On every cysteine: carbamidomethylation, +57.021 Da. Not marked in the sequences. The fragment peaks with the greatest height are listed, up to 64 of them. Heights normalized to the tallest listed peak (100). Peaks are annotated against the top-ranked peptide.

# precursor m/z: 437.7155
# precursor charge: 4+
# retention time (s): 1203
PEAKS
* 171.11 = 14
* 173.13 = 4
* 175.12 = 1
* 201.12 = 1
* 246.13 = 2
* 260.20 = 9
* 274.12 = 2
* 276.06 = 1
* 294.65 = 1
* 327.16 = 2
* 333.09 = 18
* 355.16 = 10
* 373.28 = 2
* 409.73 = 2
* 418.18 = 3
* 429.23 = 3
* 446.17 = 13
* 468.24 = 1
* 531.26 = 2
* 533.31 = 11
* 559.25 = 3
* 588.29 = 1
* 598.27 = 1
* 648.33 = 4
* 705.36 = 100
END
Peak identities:
173.13  a(2)
175.12  y(1)
201.12  b(2)
294.65  y(4)++
588.29  y(4)
Peptide call: SLESHFAVSTTHEFR
Confidence: low

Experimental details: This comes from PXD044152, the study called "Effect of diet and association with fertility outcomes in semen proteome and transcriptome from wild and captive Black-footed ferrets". In terms of species, the sample is from Mustela nigripes. The protease here was trypsin.